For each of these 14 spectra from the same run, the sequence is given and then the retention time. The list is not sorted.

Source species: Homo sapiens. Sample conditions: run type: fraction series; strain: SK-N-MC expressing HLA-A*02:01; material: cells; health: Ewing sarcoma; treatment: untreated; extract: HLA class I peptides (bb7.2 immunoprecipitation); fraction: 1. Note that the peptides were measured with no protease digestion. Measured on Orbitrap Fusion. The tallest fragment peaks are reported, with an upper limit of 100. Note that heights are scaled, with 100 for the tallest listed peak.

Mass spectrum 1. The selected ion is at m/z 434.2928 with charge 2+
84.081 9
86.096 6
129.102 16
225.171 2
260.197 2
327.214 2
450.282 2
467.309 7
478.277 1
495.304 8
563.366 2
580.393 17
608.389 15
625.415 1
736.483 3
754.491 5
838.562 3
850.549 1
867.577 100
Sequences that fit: {"RLGPALKI": "95%"}
Ion assignments: 84.08 K-NH3 immonium | 86.10 L/I immonium | 260.20 y2 | 327.21 b3 | 467.31 a5 | 478.28 b5-NH3 | 495.30 b5 | 580.39 a6 | 608.39 b6 | 736.48 b7 | 867.58 precursor
tR = 49.7 min

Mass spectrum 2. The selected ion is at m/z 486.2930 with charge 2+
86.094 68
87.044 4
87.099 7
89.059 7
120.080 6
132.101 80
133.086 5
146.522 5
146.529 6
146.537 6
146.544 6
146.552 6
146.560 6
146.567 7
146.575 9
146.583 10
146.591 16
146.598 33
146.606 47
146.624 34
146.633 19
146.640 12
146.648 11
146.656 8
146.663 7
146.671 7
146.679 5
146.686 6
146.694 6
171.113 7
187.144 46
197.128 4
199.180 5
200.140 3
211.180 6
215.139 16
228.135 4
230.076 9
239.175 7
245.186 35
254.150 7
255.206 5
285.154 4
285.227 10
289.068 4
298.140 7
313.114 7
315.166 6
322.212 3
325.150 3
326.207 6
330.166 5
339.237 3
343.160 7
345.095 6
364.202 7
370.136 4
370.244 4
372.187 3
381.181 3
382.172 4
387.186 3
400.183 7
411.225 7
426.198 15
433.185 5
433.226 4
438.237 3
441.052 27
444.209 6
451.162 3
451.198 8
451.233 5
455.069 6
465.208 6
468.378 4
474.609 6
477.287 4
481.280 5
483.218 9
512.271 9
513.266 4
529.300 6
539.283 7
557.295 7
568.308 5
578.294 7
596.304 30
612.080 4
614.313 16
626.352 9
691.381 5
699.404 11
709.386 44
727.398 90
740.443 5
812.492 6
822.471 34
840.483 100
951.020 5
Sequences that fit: {"TLDGGIGLLL": "99%"}
Ion assignments: 132.10 y1 | 171.11 int GI | 187.14 a2 | 197.13 b2-H2O | 215.14 b2 | 228.14 int GGI | 230.08 int DGG | 245.19 y2 | 285.15 int GGIG | 330.17 b3 | 343.16 int LDGG | 387.19 b4 | 426.20 b5-H2O | 444.21 b5 | 477.29 precursor-H2O++ | 529.30 a6 | 539.28 b6-H2O | 557.30 b6 | 596.30 b7-H2O | 614.31 b7 | 699.40 a8 | 709.39 b8-H2O | 727.40 b8 | 812.49 a9 | 822.47 b9-H2O | 840.48 b9
tR = 109.6 min

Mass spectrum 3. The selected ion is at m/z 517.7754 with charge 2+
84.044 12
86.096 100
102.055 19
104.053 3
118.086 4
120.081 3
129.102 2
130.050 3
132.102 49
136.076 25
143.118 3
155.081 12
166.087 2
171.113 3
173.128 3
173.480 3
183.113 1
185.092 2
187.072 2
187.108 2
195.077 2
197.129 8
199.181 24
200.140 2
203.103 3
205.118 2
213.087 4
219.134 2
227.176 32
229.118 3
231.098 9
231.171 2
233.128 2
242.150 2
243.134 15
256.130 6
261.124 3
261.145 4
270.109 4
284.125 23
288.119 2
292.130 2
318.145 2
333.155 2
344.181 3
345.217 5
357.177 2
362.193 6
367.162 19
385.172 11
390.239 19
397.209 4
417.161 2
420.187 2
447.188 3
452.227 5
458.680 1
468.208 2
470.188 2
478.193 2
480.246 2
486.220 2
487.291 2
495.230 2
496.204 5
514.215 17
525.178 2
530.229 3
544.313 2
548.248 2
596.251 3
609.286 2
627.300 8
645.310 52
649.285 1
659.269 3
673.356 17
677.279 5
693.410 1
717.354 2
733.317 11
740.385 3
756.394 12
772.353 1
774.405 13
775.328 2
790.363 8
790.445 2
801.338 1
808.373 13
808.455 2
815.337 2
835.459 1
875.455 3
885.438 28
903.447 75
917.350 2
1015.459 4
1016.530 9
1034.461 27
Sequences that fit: {"ILYPGETEI": "99%"}
Ion assignments: 84.04 E-H2O immonium | 86.10 L/I immonium | 102.06 E immonium | 132.10 y1 | 136.08 Y immonium | 155.08 int PG | 187.07 int GE | 199.18 a2 | 203.10 int ET-CO | 213.09 int ET-H2O | 227.18 b2 | 231.10 int ET | 233.13 int YP-CO | 243.13 y2-H2O | 261.12 int YP | 261.15 y2 | 270.11 int GET-H2O | 284.13 int PGE | 288.12 int GET | 318.15 int YPG | 344.18 y3-H2O | 362.19 y3 | 385.17 int PGET | 390.24 b3 | 417.16 int GETE | 447.19 int YPGE | 487.29 b4 | 514.22 int PGETE | 544.31 b5 | 627.30 y6-H2O | 645.31 y6 | 673.36 b6 | 756.39 b7-H2O | 774.41 b7 | 790.36 y7-H2O | 808.37 y7 | 875.46 a8 | 885.44 b8-H2O | 903.45 b8
tR = 76.7 min

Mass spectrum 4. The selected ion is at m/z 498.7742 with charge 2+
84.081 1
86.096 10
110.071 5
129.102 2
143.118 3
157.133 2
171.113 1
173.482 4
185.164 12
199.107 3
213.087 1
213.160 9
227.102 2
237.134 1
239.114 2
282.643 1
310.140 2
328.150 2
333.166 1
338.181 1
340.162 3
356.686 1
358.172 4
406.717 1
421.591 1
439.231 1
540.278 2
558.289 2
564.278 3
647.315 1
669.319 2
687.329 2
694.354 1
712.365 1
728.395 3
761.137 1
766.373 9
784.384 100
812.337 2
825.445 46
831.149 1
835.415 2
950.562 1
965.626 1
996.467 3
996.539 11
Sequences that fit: {"VLPETVHTT": "99%"}
Ion assignments: 86.10 L/I immonium | 110.07 H immonium | 185.16 a2 | 199.11 int PE-CO | 213.16 b2 | 227.10 int PE | 237.13 int VH | 239.11 int HT | 310.14 int PET-H2O | 328.15 int PET | 338.18 int TVH | 340.16 y3-H2O | 358.17 y3 | 439.23 y4-H2O | 540.28 y5-H2O | 558.29 y5 | 564.28 int PETVH | 669.32 y6-H2O | 687.33 y6 | 766.37 y7-H2O | 784.38 y7 | 996.54 precursor
tR = 34.4 min

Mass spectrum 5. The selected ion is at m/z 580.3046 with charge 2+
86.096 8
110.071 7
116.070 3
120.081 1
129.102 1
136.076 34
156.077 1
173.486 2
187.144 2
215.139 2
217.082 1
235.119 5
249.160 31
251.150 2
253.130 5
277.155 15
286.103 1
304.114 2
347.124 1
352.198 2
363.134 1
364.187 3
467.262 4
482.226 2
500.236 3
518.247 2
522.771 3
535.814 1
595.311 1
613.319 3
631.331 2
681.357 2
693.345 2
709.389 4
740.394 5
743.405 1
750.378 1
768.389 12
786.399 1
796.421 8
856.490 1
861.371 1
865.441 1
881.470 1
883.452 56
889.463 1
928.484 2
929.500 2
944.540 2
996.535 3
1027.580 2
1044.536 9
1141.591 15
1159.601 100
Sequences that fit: {"YLSSEITLHP": "99%"}
Ion assignments: 86.10 L/I immonium | 110.07 H immonium | 116.07 y1 | 136.08 Y immonium | 187.14 int IT-CO | 215.14 int IT | 217.08 int SE | 235.12 y2-H2O | 249.16 a2 | 251.15 int LH | 253.13 y2 | 277.16 b2 | 286.10 int SSE-H2O | 304.11 int SSE | 352.20 int TLH | 364.19 b3 | 467.26 y4 | 522.77 b9++ | 693.35 b6 | 709.39 y6 | 796.42 y7 | 865.44 y8-H2O | 883.45 y8 | 889.46 b8-H2O | 996.54 y9 | 1044.54 b9 | 1159.60 precursor
tR = 63.0 min

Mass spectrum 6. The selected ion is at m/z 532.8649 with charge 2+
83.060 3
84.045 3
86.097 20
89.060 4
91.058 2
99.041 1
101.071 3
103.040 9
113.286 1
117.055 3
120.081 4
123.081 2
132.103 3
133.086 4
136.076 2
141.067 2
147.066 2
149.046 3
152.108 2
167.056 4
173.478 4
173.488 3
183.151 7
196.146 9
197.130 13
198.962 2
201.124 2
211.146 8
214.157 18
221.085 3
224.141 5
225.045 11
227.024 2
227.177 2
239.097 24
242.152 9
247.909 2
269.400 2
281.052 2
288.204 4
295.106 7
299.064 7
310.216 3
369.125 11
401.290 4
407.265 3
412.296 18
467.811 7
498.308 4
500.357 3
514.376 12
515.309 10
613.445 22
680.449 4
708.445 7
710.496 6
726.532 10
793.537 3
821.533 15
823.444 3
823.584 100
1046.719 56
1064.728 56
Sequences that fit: {"QLPLVLLRL": "99%"}
Ion assignments: 84.05 Q-NH3 immonium | 86.10 L/I immonium | 101.07 a1 | 132.10 y1 | 214.16 a2 | 224.14 b2-H2O | 242.15 b2 | 288.20 y2 | 310.22 int PLV | 401.29 y3 | 412.30 y7++ | 514.38 y4 | 613.45 y5 | 726.53 y6 | 823.58 y7 | 1064.73 precursor
tR = 100.1 min

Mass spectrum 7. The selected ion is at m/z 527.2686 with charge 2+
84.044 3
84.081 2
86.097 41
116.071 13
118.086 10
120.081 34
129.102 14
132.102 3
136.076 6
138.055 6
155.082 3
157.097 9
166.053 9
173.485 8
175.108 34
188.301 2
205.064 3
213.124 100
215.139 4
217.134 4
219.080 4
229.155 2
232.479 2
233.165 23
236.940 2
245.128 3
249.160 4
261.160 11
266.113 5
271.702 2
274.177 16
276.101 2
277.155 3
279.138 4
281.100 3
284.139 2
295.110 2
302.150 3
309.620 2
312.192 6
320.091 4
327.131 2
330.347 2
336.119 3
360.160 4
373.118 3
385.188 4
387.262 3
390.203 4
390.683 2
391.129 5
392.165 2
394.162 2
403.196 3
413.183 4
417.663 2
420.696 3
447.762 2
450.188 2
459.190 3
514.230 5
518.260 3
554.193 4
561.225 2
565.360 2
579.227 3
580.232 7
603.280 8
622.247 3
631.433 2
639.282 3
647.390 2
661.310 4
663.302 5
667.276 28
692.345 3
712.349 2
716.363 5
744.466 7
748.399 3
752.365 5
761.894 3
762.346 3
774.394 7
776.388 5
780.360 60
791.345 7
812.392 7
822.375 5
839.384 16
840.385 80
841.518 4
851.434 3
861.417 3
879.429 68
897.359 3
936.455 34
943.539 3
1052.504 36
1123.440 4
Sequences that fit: {"AM[Oxidation]GDYLIVGV": "99%"}
Ion assignments: 86.10 L/I immonium | 118.09 y1 | 136.08 Y immonium | 155.08 b2-CH4SO | 157.10 y2-H2O | 175.11 y2 | 219.08 b2 | 274.18 y3 | 276.10 b3 | 320.09 int M[Oxidation]GD | 327.13 b4-CH4SO | 336.12 int GDY | 373.12 b4-H2O | 387.26 y4 | 391.13 b4 | 518.26 precursor-H2O++ | 554.19 b5 | 603.28 b6-CH4SO | 639.28 a6 | 667.28 b6 | 716.36 b7-CH4SO | 752.37 a7 | 762.35 b7-H2O | 780.36 b7 | 851.43 a8 | 861.42 b8-H2O | 879.43 b8 | 936.46 b9
tR = 87.9 min

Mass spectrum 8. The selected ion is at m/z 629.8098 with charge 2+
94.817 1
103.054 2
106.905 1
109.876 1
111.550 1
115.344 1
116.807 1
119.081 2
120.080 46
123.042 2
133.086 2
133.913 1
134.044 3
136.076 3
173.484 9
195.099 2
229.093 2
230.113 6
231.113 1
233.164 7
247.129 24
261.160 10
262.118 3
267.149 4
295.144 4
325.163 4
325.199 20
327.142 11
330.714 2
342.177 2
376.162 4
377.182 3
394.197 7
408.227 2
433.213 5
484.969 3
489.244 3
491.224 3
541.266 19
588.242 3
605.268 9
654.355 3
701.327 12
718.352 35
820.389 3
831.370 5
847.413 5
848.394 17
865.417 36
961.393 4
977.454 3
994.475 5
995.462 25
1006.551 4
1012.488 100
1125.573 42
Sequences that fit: {"TQFNNIFFLD": "99%"}
Ion assignments: 120.08 F immonium | 134.04 y1 | 229.09 int NN | 230.11 b2 | 233.16 int IF-CO | 247.13 y2 | 261.16 int IF | 262.12 int FN | 267.15 int FF-CO | 295.14 int FF | 342.18 int NNI | 376.16 int FNN | 377.18 b3 | 394.20 y3 | 408.23 int IFF | 489.24 int FNNI | 491.22 b4 | 541.27 y4 | 588.24 b5-NH3 | 605.27 b5 | 654.36 y5 | 701.33 b6-NH3 | 718.35 b6 | 847.41 b7-H2O | 848.39 b7-NH3 | 865.42 b7 | 994.48 b8-H2O | 995.46 b8-NH3 | 1012.49 b8 | 1125.57 b9
tR = 109.9 min

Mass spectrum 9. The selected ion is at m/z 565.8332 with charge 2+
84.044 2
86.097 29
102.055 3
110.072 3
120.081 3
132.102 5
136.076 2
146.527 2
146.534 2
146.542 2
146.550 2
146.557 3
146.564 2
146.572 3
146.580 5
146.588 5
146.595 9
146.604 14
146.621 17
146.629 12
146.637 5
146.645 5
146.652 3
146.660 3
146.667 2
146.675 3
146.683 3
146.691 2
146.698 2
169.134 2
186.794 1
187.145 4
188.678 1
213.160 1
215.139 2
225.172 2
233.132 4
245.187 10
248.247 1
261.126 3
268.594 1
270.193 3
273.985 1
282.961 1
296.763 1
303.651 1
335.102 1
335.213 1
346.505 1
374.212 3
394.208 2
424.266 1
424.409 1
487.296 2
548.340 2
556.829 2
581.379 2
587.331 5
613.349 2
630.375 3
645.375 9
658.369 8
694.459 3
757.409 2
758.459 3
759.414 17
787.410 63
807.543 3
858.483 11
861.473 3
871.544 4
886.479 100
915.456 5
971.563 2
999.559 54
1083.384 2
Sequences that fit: {"RLPGYAEVLL": "99%"}
Ion assignments: 84.04 E-H2O immonium | 86.10 L/I immonium | 102.06 E immonium | 132.10 y1 | 136.08 Y immonium | 213.16 int VL | 245.19 y2 | 270.19 b2 | 394.21 b7++ | 424.27 b4 | 556.83 precursor-H2O++ | 587.33 b5 | 630.38 a6 | 658.37 b6 | 759.41 a7 | 787.41 b7 | 858.48 a8 | 861.47 y8 | 886.48 b8 | 971.56 a9 | 999.56 b9
tR = 81.9 min

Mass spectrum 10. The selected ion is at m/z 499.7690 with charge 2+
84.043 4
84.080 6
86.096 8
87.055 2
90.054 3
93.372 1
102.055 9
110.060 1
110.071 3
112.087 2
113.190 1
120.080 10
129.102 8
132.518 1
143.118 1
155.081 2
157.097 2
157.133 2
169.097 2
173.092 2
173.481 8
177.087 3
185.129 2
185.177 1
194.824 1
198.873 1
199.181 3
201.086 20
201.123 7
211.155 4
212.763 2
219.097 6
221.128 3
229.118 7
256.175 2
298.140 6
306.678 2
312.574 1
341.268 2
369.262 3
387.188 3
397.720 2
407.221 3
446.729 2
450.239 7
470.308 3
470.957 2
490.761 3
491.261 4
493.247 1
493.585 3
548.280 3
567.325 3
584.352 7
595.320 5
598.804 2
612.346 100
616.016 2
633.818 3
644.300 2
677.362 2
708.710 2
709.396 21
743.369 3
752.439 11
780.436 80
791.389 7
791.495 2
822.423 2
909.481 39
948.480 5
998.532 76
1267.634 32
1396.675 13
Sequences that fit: {"RVIENPAEA": "99%"}
Ion assignments: 84.04 E-H2O immonium | 86.10 L/I immonium | 87.06 N immonium | 90.05 y1 | 102.06 E immonium | 112.09 R-NH3 immonium | 169.10 int PA | 201.09 y2-H2O | 219.10 y2 | 256.18 b2 | 298.14 int PAE | 306.68 b5++ | 341.27 a3 | 369.26 b3 | 387.19 y4 | 446.73 b8-NH3++ | 490.76 precursor-H2O++ | 491.26 precursor-NH3++ | 584.35 a5 | 595.32 b5-NH3 | 612.35 b5 | 709.40 b6 | 743.37 y7 | 752.44 a7 | 780.44 b7 | 909.48 b8 | 998.53 precursor
tR = 33.2 min

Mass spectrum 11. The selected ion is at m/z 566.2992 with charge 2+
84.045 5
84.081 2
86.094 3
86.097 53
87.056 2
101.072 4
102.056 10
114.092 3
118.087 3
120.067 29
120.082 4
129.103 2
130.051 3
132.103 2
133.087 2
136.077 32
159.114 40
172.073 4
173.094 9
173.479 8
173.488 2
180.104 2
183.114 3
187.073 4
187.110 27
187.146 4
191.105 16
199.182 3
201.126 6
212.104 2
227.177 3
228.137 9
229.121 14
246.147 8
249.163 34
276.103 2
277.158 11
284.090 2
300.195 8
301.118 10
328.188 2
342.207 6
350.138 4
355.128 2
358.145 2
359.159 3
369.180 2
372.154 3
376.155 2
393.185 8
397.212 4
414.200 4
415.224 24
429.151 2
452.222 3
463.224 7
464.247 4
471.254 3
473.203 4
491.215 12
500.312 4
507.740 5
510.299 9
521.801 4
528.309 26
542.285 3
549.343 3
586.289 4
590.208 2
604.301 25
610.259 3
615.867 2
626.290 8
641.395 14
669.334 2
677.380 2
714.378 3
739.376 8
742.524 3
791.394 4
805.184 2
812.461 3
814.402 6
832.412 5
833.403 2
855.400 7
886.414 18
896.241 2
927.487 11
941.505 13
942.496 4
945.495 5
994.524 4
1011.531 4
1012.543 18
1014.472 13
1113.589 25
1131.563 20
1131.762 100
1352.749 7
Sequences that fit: {"SVIDIINGEAT": "99%"}
Ion assignments: 84.05 E-H2O immonium | 86.10 L/I immonium | 87.06 N immonium | 102.06 y1-H2O | 120.07 y1 | 159.11 a2 | 172.07 int NG | 173.09 y2-H2O | 187.07 int GE | 187.11 b2 | 191.11 y2 | 199.18 int II-CO | 201.13 int ID-CO | 227.18 int II | 228.14 int IN | 229.12 int ID | 300.20 b3 | 301.12 int NGE | 328.19 int VID | 342.21 int IDI | 359.16 y4-H2O | 372.15 int NGEA | 397.21 b4-H2O | 414.20 int INGE | 415.22 b4 | 473.20 y5-H2O | 491.22 y5 | 500.31 a5 | 510.30 b5-H2O | 528.31 b5 | 586.29 y6-H2O | 604.30 y6 | 641.40 b6 | 812.46 b8 | 814.40 y8-H2O | 832.41 y8 | 927.49 y9-H2O | 941.51 b9 | 945.50 y9 | 994.52 b10-H2O | 1012.54 b10
tR = 84.1 min

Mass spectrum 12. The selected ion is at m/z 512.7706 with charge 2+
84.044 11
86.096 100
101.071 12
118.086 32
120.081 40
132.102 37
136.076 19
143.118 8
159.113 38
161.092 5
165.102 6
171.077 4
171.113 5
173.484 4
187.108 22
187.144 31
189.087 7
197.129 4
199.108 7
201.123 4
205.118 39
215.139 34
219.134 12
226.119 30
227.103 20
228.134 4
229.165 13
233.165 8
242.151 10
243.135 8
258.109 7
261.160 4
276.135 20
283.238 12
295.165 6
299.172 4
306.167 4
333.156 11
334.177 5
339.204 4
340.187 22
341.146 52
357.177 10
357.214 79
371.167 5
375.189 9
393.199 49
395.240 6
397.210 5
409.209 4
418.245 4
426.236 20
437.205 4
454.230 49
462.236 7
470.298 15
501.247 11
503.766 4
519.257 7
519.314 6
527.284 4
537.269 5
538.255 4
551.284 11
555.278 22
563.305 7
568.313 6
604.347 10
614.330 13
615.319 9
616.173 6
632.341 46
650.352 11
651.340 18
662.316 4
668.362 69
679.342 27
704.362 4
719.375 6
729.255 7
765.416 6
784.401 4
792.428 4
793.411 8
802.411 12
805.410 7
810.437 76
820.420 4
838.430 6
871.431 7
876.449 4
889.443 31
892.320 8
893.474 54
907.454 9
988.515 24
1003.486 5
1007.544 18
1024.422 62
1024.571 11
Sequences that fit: {"SVFQGISTSV": "99%"}
Ion assignments: 84.04 Q-NH3 immonium | 86.10 L/I immonium | 101.07 Q immonium | 118.09 y1 | 120.08 F immonium | 159.11 a2 | 187.11 b2 | 205.12 y2 | 299.17 int QGI | 306.17 y3 | 333.16 int FQG | 334.18 b3 | 375.19 y4-H2O | 393.20 y4 | 462.24 b4 | 501.25 b5-H2O | 503.77 precursor-H2O++ | 519.26 b5 | 563.31 y6 | 604.35 a6 | 614.33 b6-H2O | 615.32 b6-NH3 | 632.34 b6 | 719.38 b7 | 792.43 a8 | 802.41 b8-H2O | 820.42 b8 | 838.43 y8 | 889.44 b9-H2O | 907.45 b9
tR = 76.7 min

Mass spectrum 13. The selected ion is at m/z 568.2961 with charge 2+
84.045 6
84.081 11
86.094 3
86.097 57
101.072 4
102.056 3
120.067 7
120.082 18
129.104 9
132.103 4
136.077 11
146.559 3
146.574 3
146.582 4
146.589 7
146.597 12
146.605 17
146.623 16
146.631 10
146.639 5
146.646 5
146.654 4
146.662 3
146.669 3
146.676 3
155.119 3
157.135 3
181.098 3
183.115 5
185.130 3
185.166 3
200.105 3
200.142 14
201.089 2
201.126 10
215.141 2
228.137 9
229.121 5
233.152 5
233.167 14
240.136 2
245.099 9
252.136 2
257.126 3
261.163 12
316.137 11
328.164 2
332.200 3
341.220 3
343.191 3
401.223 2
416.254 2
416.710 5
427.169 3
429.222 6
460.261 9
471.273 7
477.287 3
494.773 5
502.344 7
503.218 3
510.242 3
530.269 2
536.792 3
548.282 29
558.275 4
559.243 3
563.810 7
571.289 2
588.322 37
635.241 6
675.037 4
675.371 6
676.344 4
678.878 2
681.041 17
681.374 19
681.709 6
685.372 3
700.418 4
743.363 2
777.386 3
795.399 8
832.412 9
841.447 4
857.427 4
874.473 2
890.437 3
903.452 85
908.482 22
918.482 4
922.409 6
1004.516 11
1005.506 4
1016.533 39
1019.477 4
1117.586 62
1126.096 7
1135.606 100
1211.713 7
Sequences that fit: {"FLAQQPM[Oxidation]ALT": "99%"}
Ion assignments: 84.05 Q-NH3 immonium | 86.10 L/I immonium | 101.07 Q immonium | 102.06 y1-H2O | 120.07 y1 | 120.08 F immonium | 215.14 y2-H2O | 233.15 y2 | 233.17 a2 | 261.16 b2 | 316.14 int PM[Oxidation]A | 328.16 int AQQ | 332.20 b3 | 429.22 int PM[Oxidation]AL | 460.26 b4 | 530.27 y5-H2O | 548.28 y5 | 571.29 b5-NH3 | 588.32 b5 | 676.34 y6 | 685.37 b6 | 832.41 b7 | 857.43 y8-H2O | 903.45 b8 | 1016.53 b9
Looks chimeric with: NLLEKENYL [z=2] - 132.10 y1 | 228.14 b2 | 341.22 b3 | 795.40 y6 | 841.45 b7 | 908.48 y7 | 1004.52 b8
tR = 62.6 min

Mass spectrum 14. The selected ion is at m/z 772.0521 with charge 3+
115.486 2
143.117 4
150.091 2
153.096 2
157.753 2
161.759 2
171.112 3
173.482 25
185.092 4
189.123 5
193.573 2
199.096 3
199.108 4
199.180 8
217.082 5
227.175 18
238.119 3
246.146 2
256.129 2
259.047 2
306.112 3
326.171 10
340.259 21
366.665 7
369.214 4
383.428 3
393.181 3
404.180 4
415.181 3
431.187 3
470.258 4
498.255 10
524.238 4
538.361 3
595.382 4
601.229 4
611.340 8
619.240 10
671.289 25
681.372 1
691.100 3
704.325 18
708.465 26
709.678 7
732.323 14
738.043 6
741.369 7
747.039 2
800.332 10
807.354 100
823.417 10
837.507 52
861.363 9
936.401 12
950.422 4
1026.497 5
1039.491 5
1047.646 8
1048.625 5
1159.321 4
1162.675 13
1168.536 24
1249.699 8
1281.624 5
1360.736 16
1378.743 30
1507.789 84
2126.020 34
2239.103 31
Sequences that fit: {"LLLPTGLEPLDSEEPSETM[Oxidation]GLG": "99%"}
Ion assignments: 171.11 y2-H2O | 185.09 int PS | 189.12 y2 | 199.11 int PT | 199.18 a2 | 217.08 int SE | 227.18 b2 | 238.12 int PTG-H2O | 246.15 y3 | 256.13 int PTG | 306.11 int TM[Oxidation]G | 326.17 int PLD | 340.26 b3 | 369.21 int LPTG | 393.18 y4 | 415.18 int PSET | 498.26 int PTGLE | 538.36 b5 | 595.38 b6 | 619.24 int PSETM[Oxidation]G | 671.29 int PLDSEE | 708.47 b7 | 807.35 y8 | 837.51 b8 | 936.40 y9 | 1047.65 b10 | 1162.68 b11 | 1249.70 b12 | 1360.74 b13-H2O | 1378.74 b13 | 1507.79 b14 | 2126.02 b20 | 2239.10 b21
tR = 107.5 min